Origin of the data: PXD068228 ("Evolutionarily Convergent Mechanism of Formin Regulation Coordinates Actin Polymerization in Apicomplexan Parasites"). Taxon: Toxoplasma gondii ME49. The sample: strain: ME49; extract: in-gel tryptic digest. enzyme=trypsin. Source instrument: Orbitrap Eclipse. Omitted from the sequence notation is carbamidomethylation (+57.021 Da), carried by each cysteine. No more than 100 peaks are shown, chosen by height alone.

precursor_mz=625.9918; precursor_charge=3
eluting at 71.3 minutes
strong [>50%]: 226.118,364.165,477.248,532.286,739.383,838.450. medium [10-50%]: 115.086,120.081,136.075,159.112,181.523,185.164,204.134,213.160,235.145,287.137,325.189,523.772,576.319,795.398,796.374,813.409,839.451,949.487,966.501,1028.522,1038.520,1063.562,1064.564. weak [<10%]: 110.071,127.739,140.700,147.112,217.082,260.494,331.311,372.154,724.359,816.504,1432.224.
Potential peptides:
#1 VLDAQGTGAPQVYVLCGK (0.99)
Formula: C82H134N22O26S
Monoisotopic mass: 1874.9560 Da
Share of listed intensity explained: 82%
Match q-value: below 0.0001
Taxon: Toxoplasma gondii
Neutral mass: 1874.954 Da
Residues whose order the peaks leave open: V1-L2, D3-A9
Annotation:
147.112: y1+
204.134: y2+
364.165: y3+
477.248: y4+
576.319: y5+
739.383: y6+
838.450: y7+
966.501: y8+
1063.562: y9+
532.286: y9++
213.160: b2+
813.409: b9+
1038.520: b11+
949.487: y8-NH3+
523.772: y9-NH3++
724.359: b8-H2O+
795.398: b9-H2O+
796.374: b9-NH3+
185.164: a2+
226.118: internal-PQ
287.137: internal-QGT
325.189: internal-PQV
372.154: internal-DAQG
136.075: Y immonium
839.451: y7+ M+1
1064.564: y9+ M+1